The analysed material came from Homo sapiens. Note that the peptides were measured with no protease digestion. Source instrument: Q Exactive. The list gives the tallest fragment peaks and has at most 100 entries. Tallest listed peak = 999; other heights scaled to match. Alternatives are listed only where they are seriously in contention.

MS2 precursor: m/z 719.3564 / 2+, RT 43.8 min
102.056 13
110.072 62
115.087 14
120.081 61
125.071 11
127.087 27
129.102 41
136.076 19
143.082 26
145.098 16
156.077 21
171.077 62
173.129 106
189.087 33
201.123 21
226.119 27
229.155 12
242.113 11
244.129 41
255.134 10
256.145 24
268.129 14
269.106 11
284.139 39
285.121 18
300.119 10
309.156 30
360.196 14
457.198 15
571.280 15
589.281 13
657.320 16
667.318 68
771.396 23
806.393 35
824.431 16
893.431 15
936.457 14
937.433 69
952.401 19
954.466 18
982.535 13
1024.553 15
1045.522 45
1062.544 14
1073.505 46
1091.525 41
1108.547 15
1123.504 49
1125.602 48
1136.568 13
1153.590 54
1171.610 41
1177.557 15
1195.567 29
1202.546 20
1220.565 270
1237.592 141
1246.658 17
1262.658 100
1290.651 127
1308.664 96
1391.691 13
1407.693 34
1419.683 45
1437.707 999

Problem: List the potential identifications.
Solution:
  SLPWMRPREHE (prob. 0.99)

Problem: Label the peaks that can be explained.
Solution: y2 at 285.121, y5 at 667.318, y7 at 954.466, y9 at 1237.592, b2 at 201.123, b6 at 771.396, b8 at 1024.553, b9 at 1153.590, b10 at 1290.651, y6-NH3 at 806.393, y7-H2O at 936.457, y7-NH3 at 937.433, y8-NH3 at 1123.504, y9-NH3 at 1220.565, b9-NH3 at 1136.568, a2 at 173.129, a9 at 1125.602, a10 at 1262.658, parent at 1437.707, int. PWMR at 571.280, int. PWMRPR at 824.431, immonium E at 102.056, immonium H at 110.072

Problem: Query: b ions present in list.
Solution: b2, b6, b8, b9 and b10.